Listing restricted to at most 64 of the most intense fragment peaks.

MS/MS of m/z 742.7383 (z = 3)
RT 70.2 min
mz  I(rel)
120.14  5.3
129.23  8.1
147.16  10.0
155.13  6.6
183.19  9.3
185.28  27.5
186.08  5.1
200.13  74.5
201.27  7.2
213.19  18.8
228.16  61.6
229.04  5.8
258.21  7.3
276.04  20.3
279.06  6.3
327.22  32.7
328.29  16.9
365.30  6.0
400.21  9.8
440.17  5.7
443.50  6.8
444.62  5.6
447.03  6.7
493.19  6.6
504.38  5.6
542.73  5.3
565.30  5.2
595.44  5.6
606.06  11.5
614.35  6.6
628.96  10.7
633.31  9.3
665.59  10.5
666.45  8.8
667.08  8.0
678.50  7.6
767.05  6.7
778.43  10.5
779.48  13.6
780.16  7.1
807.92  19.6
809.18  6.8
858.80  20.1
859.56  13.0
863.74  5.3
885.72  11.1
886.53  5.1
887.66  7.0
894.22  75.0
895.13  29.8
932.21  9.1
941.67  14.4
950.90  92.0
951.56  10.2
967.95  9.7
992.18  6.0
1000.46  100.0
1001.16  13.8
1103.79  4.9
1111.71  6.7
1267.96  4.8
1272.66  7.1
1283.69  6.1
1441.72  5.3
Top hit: NIVIATGSDVTRLPGVEIDEK (0.99)
PTMs: none
Chemical formula: C96H164N26O34
Calculated monoisotopic mass: 2225.1903 Da
Error: +1.2 ppm
Intensity explained: 62%
Cleavages seen: 13 of 20
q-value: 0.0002
Residues the ladder does not order: N1-I2, S8-D9, T11-R12, L13-V16, I18-D19
Fragment matches:
m/z 147.16: y1 +K
m/z 276.04: y2 +E
m/z 504.38: y4 +ID
m/z 633.31: y5 +E
m/z 628.96: y11++
m/z 678.50: y12++ +V
m/z 779.48: y14++ +SD
m/z 807.92: y15++ +G
m/z 858.80: y16++ +T
m/z 894.22: y17++ +A
m/z 950.90: y18++ +I
m/z 1000.46: y19++ +V
m/z 667.08: y19+++
m/z 228.16: b2 +NI
m/z 327.22: b3 +V
m/z 440.17: b4 +I
m/z 614.35: b12++
m/z 129.23: y1-H2O
m/z 258.21: y2-H2O
m/z 941.67: y18-H2O++
m/z 595.44: b6-NH3
m/z 200.13: a2

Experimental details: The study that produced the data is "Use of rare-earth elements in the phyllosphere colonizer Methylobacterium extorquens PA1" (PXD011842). Organism: Methylorubrum extorquens PA1. Experimental condition: strain: PA1; material: bacterial cells. The proteins underwent trypsin digestion. The mass spectrometer used was Orbitrap Fusion, with HCD as the fragmentation method. Fragment tolerance: 0.5 m/z.